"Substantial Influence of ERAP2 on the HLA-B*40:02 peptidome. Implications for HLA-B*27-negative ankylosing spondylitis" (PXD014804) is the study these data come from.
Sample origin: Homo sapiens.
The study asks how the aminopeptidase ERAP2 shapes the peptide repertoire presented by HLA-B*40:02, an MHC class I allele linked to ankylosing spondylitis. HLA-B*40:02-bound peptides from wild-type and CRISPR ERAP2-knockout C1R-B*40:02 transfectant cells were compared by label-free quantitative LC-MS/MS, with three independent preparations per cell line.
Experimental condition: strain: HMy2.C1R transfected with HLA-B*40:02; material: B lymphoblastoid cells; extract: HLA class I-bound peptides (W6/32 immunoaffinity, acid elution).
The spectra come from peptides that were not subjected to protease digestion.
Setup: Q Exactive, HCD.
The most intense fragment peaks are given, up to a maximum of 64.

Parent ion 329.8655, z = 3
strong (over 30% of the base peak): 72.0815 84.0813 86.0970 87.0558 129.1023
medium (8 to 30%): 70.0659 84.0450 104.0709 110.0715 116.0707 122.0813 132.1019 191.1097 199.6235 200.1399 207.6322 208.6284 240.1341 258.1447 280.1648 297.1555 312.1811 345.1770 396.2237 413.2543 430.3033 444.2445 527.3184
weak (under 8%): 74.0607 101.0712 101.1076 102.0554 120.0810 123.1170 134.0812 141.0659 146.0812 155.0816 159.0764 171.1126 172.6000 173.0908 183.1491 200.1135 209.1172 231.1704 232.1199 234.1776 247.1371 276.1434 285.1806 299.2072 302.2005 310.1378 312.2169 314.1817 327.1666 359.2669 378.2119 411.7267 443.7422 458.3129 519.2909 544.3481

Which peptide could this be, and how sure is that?
KESVNAKVL
Assignment confidence: confident, 99%
Could also be: none close

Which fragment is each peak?
  132.1019 y1 +L
  231.1704 y2 +V
  359.2669 y3 +K
  430.3033 y4 +A
  544.3481 y5 +N
  258.1447 b2 +KE
  345.1770 b3 +S
  173.0908 b3++
  444.2445 b4 +V
  527.3184 y5-NH3
  240.1341 b2-H2O
  327.1666 b3-H2O
  101.1076 a1
  299.2072 internal AKV
  314.1817 internal NAK
  72.0815 immonium V
  84.0450 immonium E-H2O
  84.0813 immonium K-NH3
  86.0970 immonium L/I
  87.0558 immonium N
  102.0554 immonium E

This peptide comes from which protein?
Ubiquitin carboxyl-terminal hydrolase 14 (USP14, P54578), residues 336 to 344.

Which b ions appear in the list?
b2, b3 and b4.

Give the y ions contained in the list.
y1, y2, y3, y4 and y5.